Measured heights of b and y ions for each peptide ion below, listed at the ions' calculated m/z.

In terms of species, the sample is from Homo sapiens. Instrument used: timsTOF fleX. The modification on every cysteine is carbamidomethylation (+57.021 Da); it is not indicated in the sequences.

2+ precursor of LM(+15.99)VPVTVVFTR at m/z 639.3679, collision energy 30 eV
261.127 | 225 (b2) / 360.195 | 309 (b3) / 423.235 | 544 (y3) / 522.303 | 366 (y4) / 621.372 | 199 (y5)
722.420 | 298 (y6) / 821.488 | 324 (y7) / 855.501 | 194 (b8) / 918.541 | 999 (y8) / 1017.609 | 450 (y9)

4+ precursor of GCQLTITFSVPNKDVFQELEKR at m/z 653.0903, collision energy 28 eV
218.059 | 569 (b2) / 459.202 | 607 (b4) / 545.341 | 873 (y4) / 646.354 | 455 (y10(2+)) / 673.334 | 480 (b6)
751.902 | 658 (y12(2+)) / 774.381 | 860 (b7) / 801.436 | 708 (y13(2+)) / 802.442 | 139 (y6) / 844.952 | 911 (y14(2+))
918.486 | 746 (y15(2+)) / 949.510 | 316 (y7) / 969.010 | 999 (y16(2+)) / 1076.076 | 531 (y18(2+))

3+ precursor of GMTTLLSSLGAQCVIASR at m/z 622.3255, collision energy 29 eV
333.188 | 424 (y3) / 353.189 | 525 (y6(2+)) / 417.219 | 676 (y7(2+)) / 446.272 | 737 (y4) / 481.248 | 959 (y9(2+))
504.249 | 293 (b5) / 545.341 | 454 (y5) / 617.333 | 616 (b6) / 624.822 | 999 (y12(2+)) / 681.364 | 585 (y13(2+))
704.365 | 303 (b7) / 705.371 | 424 (y6) / 737.906 | 737 (y14(2+)) / 791.397 | 212 (b8) / 833.430 | 999 (y7)
904.467 | 444 (y8) / 904.481 | 343 (b9) / 961.488 | 182 (y9) / 961.502 | 383 (b10) / 1032.539 | 444 (b11)
1248.636 | 91 (y12)

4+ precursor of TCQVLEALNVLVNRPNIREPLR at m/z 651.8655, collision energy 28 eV
262.086 | 811 (b2) / 390.144 | 588 (b3) / 489.213 | 870 (b4) / 602.297 | 470 (b5) / 738.942 | 999 (y12(2+))

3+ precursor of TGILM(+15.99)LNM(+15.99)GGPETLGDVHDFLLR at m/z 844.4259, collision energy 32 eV
385.245 | 631 (b4) / 532.280 | 652 (b5) / 536.283 | 999 (y9(2+)) / 645.364 | 725 (b6) / 663.382 | 421 (y5)
759.407 | 95 (b7) / 800.441 | 683 (y6) / 813.418 | 725 (y15(2+)) / 899.510 | 558 (y7) / 906.442 | 505 (b8)
943.957 | 536 (y17(2+)) / 963.464 | 568 (b9) / 1000.499 | 810 (y18(2+)) / 1020.485 | 494 (b10) / 1071.558 | 421 (y9)
1074.017 | 652 (y19(2+)) / 1130.559 | 442 (y20(2+))

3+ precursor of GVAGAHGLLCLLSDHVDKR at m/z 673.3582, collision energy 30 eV
303.214 | 561 (y2) / 418.241 | 438 (y3) / 468.740 | 552 (b10(2+)) / 485.259 | 298 (y8(2+)) / 493.252 | 210 (b6)
517.309 | 386 (y4) / 654.368 | 666 (y5) / 663.357 | 280 (b8) / 678.359 | 456 (y11(2+)) / 763.411 | 342 (y13(2+))
769.395 | 421 (y6) / 776.441 | 552 (b9) / 800.917 | 500 (b16(2+)) / 831.941 | 701 (y14(2+)) / 856.427 | 386 (y7)
858.430 | 999 (b17(2+)) / 895.970 | 552 (y16(2+)) / 931.489 | 307 (y17(2+)) / 936.472 | 561 (b10) / 969.511 | 447 (y8)
1049.556 | 272 (b11) / 1082.595 | 350 (y9)

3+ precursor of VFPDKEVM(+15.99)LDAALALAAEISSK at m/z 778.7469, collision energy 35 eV
434.261 | 401 (y4) / 563.304 | 188 (y5) / 572.832 | 401 (y12(2+)) / 630.346 | 647 (y13(2+)) / 631.310 | 344 (b11(2+))
634.341 | 500 (y6) / 666.829 | 999 (b12(2+)) / 705.378 | 491 (y7) / 723.371 | 647 (b13(2+)) / 758.889 | 434 (b14(2+))
815.430 | 679 (b7) / 815.431 | 688 (b15(2+)) / 818.462 | 884 (y8) / 889.499 | 532 (y9) / 950.990 | 884 (b18(2+))
962.465 | 270 (b8) / 1002.583 | 246 (y10) / 1044.548 | 655 (y20(2+)) / 1073.620 | 516 (y11) / 1075.549 | 295 (b9)
1259.684 | 197 (y13) / 1332.650 | 237 (b12) / 1372.768 | 262 (y14) / 1516.772 | 279 (b14)

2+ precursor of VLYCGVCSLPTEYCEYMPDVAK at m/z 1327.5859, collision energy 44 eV
529.298 | 582 (y5) / 660.339 | 524 (y6) / 692.344 | 417 (b6) / 852.374 | 378 (b7) / 939.406 | 97 (b8)
1052.490 | 999 (b9)

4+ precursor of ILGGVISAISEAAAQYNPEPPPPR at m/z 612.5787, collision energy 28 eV
233.642 | 824 (y4(2+)) / 369.224 | 650 (y3) / 440.287 | 341 (b5) / 466.277 | 999 (y4) / 553.371 | 587 (b6)
563.330 | 928 (y5) / 633.317 | 484 (y11(2+)) / 640.403 | 79 (b7) / 668.836 | 579 (y12(2+)) / 692.373 | 190 (y6)
711.440 | 682 (b8) / 789.425 | 674 (y7) / 824.524 | 309 (b9) / 903.468 | 333 (y8) / 904.452 | 452 (y17(2+))
1040.599 | 285 (b11) / 1066.532 | 254 (y9) / 1111.636 | 365 (b12) / 1194.590 | 460 (y10)

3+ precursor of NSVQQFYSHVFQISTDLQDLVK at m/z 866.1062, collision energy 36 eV
301.151 | 200 (b3) / 358.221 | 143 (y6(2+)) / 359.265 | 157 (y3) / 429.209 | 164 (b4) / 474.292 | 514 (y4)
557.268 | 699 (b5) / 566.316 | 564 (y10(2+)) / 595.783 | 785 (b10(2+)) / 602.351 | 100 (y5) / 669.317 | 621 (b11(2+))
703.880 | 421 (y12(2+)) / 704.336 | 207 (b6) / 715.435 | 492 (y6) / 733.347 | 535 (b12(2+)) / 753.414 | 792 (y13(2+))
789.889 | 485 (b13(2+)) / 821.944 | 450 (y14(2+)) / 830.462 | 78 (y7) / 833.405 | 364 (b14(2+)) / 865.460 | 999 (y15(2+))
867.400 | 621 (b7) / 931.509 | 86 (y8) / 941.442 | 335 (b16(2+)) / 946.991 | 564 (y16(2+)) / 997.984 | 514 (b17(2+))
1018.542 | 293 (y9) / 1020.525 | 464 (y17(2+)) / 1084.555 | 371 (y18(2+)) / 1091.490 | 350 (b9) / 1131.626 | 578 (y10)
1148.584 | 706 (y19(2+)) / 1190.559 | 293 (b10) / 1198.118 | 521 (y20(2+)) / 1225.603 | 278 (b21(2+)) / 1259.684 | 257 (y11)
1337.627 | 549 (b11) / 1406.753 | 178 (y12) / 1465.686 | 78 (b12)